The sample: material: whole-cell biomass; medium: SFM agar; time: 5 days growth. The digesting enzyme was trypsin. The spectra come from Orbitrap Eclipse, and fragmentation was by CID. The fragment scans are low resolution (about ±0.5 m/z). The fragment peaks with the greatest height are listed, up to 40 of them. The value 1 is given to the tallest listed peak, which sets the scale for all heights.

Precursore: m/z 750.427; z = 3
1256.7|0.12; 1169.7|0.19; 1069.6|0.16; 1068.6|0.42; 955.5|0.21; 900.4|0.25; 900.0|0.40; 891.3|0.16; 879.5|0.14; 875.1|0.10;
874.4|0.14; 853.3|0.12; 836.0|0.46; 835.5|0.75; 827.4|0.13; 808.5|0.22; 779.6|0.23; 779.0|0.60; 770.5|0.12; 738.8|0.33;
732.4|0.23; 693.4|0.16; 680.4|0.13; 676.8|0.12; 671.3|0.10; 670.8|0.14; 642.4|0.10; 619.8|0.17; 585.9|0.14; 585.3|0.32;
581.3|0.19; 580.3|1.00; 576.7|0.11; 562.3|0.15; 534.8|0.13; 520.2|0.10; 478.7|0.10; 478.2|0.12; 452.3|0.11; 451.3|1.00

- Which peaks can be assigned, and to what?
  451.3 -> y1 | 580.3 -> y2 | 693.4 -> y3 | 879.5 -> y5 | 680.4 -> b3 | 808.5 -> b4 | 955.5 -> b5 | 1068.6 -> b6 | 1169.7 -> b7 | 585.3 -> b7^2+ | 1256.7 -> b8 | 779.0 -> b11^2+ | 900.0 -> b13^2+ | 562.3 -> y2-H2O | 732.4 -> y4-H2O | 619.8 -> b8-H2O^2+ | 676.8 -> b9-H2O^2+ | 452.3 -> y1 13C | 1069.6 -> b6 13C

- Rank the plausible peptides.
  [+304.2071]-LYVQFLTSNEGLEK[+304.2071] - firm, 99%